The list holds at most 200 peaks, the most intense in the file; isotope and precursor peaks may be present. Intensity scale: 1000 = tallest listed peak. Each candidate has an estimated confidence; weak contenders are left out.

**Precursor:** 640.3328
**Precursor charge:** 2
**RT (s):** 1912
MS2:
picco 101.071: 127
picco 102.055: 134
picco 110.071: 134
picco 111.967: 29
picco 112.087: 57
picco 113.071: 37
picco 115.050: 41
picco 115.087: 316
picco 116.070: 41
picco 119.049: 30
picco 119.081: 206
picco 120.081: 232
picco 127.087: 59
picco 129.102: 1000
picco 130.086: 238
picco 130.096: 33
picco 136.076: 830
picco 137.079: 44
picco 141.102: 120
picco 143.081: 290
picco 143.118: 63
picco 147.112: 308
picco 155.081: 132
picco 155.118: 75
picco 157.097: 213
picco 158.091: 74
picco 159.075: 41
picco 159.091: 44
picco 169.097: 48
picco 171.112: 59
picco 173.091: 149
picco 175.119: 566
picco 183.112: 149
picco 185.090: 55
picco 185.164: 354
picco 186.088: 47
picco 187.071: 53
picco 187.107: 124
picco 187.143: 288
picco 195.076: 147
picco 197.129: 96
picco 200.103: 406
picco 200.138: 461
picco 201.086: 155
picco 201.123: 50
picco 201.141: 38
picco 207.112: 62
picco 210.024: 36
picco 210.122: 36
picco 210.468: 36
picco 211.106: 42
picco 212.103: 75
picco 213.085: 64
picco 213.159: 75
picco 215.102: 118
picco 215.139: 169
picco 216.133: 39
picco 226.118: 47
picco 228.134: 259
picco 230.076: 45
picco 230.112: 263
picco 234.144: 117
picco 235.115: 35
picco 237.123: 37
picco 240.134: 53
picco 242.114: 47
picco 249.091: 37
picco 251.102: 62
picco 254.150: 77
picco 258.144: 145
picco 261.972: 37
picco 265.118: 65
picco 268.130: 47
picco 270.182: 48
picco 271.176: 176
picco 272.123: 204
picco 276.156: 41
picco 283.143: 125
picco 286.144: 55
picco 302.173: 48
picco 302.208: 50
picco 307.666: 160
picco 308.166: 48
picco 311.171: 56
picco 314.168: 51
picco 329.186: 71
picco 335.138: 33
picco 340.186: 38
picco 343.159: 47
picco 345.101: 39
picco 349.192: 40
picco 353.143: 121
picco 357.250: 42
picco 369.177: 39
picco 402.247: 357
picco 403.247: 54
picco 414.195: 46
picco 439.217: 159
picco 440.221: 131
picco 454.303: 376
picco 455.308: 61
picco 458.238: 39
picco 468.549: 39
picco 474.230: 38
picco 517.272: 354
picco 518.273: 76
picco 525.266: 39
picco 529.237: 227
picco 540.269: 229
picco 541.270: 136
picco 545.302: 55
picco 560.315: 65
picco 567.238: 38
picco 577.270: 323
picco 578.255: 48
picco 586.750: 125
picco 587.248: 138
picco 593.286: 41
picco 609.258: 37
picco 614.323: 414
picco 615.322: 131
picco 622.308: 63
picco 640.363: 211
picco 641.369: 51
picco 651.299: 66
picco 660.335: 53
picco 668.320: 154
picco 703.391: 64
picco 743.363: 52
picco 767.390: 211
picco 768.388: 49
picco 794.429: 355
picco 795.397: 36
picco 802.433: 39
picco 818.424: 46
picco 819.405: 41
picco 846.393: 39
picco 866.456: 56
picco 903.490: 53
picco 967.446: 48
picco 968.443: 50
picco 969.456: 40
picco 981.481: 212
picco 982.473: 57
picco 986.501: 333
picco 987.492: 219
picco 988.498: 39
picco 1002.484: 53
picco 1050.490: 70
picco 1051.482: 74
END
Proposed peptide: AAGVDVVQTYEK
ID confidence: 99%
Runners-up: none found
Mods: none
Chemical formula: C56H90N14O20
Monoisotopic mass: 1278.6456 Da
Share of listed intensity explained: 33%
Protein: Phosphoglycerate mutase (PHATRDRAFT_bd1373, B7S460)
Position in protein: 68-79
Observed mass: 1278.651 Da
Residues the ladder does not order: none
Interpreted peaks:
101.071: imm(Q)
102.055: imm(E)
115.087: a2
129.102: y1-H2O
130.086: y1-NH3
136.076: imm(Y)
137.079: imm(Y) 13C
143.081: b2
147.112: y1
200.103: b3
228.134: int. AGV
258.144: y2-H2O
272.123: int. GVD
276.156: y2
314.168: int. VDV
343.159: int. AGVD
414.195: b5
439.217: y3
540.269: y4
541.270: y4 13C
651.299: y5-NH3
668.320: y5
767.390: y6
768.388: y6 13C
866.456: y7
981.481: y8
986.501: b10-H2O

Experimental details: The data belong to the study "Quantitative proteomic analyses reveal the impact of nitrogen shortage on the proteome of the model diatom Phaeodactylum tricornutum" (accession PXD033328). Sample species: Phaeodactylum tricornutum. Proteins were proteolysed with trypsin. Fragmentation was carried out by HCD, with Q Exactive HF as the instrument.